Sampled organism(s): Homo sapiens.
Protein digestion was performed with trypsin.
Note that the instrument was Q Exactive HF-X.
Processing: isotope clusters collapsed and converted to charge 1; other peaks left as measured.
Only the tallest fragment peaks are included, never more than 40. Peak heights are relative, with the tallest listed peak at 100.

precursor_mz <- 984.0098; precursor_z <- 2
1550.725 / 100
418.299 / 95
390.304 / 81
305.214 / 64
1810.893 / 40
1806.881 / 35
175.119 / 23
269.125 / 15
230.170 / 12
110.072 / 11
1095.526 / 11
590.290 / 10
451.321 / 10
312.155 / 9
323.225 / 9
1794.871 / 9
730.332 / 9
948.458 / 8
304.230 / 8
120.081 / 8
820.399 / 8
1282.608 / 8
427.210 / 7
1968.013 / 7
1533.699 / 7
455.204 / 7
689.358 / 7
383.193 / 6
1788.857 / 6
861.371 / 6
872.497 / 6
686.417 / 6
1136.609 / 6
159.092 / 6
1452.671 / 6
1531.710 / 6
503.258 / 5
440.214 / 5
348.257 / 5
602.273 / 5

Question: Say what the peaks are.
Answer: 120.081 F immonium, 159.092 W immonium, 175.119 y1, 269.125 PGN internal, 305.214 cleaved tag, 390.304 a1, 418.299 b1, 455.204 PGNW internal, 503.258 y4, 590.290 y5, 602.273 PGNWF internal, 686.417 b4, 689.358 y6, 730.332 PGNWFQ internal, 820.399 y7, 872.497 b5, 948.458 y8, 1095.526 y9, 1452.671 y12, 1531.710 y13-H2O

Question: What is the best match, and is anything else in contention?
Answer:
1) [+304.2071]-IPGNWFQMVSAQER (0.99)

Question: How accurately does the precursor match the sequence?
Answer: The expected m/z is 984.0101, making the error -0.3 ppm.

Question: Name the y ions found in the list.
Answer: y1, y4, y5, y6, y7, y8, y9 and y12.